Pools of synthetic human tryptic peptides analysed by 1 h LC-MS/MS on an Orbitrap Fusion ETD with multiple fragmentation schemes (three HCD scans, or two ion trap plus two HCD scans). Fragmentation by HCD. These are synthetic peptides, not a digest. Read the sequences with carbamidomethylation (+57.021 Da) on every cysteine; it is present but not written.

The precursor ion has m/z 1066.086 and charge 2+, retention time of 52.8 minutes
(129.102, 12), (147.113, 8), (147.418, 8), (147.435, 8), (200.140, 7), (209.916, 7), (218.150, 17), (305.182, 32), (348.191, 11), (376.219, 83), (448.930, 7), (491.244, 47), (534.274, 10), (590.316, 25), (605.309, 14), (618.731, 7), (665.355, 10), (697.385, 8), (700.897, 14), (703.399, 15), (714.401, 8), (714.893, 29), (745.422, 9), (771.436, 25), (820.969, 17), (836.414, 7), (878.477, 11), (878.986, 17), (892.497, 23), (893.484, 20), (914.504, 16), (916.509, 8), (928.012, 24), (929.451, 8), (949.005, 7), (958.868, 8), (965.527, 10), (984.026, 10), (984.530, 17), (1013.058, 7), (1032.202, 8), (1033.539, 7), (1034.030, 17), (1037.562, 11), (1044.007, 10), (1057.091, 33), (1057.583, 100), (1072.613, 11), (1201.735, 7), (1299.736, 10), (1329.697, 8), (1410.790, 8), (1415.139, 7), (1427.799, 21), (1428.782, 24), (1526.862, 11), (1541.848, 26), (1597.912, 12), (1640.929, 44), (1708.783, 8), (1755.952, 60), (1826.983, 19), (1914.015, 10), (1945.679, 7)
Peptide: LYAWAVQNIRNVLVDASAK
Reliability: 99%
PTMs: none | Monoisotopic mass: 2130.1586 Da | Explained intensity: 80% | Cleavages seen: 16 of 18 | Neutral mass: 2130.157 Da | Stretches of unproven order: L1-Y2, N8-I9
Ions assigned:
* 129.102 = y1-H2O
* 147.113 = y1
* 200.140 = y2-H2O
* 218.150 = y2
* 305.182 = y3
* 348.191 = b3
* 376.219 = y4
* 491.244 = y5
* 534.274 = b4
* 590.316 = y6
* 605.309 = b5
* 665.355 = b11++
* 703.399 = y7
* 714.401 = y13++
* 714.893 = b12++
* 771.436 = b13++
* 820.969 = b14++
* 878.477 = b15++
* 878.986 = b15++ M+1
* 892.497 = y16++
* 916.509 = y9
* 928.012 = y17++
* 929.451 = b8-NH3
* 949.005 = b17-NH3++
* 984.026 = b18-H2O++
* 984.530 = b18-NH3++
* 1057.091 = prec-H2O++
* 1057.583 = prec-NH3++
* 1072.613 = y10
* 1299.736 = y12
* 1329.697 = b11
* 1427.799 = y13
* 1428.782 = b12
* 1526.862 = y14
* 1541.848 = b13
* 1597.912 = y15
* 1640.929 = b14
* 1755.952 = b15
* 1826.983 = b16
* 1914.015 = b17